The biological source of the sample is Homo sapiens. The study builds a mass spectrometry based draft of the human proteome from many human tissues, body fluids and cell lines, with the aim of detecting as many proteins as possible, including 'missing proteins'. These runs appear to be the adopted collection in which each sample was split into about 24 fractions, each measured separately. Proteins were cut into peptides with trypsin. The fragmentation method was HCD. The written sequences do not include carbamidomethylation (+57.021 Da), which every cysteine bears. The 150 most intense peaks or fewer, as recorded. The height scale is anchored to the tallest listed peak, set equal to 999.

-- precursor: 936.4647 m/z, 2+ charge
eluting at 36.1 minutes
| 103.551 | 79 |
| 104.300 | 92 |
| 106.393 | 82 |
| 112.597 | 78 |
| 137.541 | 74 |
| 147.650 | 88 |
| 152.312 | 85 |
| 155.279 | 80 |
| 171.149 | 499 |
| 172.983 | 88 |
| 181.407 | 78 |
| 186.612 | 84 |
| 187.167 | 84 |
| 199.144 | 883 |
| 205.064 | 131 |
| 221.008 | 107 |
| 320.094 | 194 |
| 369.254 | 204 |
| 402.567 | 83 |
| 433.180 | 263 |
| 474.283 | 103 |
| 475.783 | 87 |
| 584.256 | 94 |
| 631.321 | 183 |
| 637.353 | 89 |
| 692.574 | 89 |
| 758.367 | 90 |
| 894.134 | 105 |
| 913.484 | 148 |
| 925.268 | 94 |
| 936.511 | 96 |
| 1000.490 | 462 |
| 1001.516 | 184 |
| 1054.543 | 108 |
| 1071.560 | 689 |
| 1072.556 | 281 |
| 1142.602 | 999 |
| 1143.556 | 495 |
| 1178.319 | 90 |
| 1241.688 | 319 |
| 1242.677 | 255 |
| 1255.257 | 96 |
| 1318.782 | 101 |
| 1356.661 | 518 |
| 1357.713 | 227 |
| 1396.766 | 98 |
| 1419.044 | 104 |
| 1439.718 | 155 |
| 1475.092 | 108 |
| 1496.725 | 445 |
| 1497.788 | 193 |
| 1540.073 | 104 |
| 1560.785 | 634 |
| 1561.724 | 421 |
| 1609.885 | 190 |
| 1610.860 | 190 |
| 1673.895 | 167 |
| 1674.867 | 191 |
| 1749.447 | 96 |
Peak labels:
ion	m/z
y4	474.283
y5	637.353
y8	1000.490
y12	1356.661
b2	199.144
b4	369.254
b6	631.321
y14-CH4SO	1496.725
a2	171.149
internal GM[+15.9949]D	320.094
internal IGM[+15.9949]D	433.180
Best match: VVIGM[+15.9949]DVAASEFYRNGK
P(correct): 90%
Other candidates: none
PTMs: oxidation on M5; Molecular formula: C82H130N22O26S; Error: -5.3 ppm; Bonds covered: 7 of 16; Protein: Beta-enolase (ENO3, P13929); Location: 240-256; Taxon: Homo sapiens; Observed mass: 1870.915 Da; Residues whose order the peaks leave open: I3-G4, V7-A9, S10-F12, R14-K17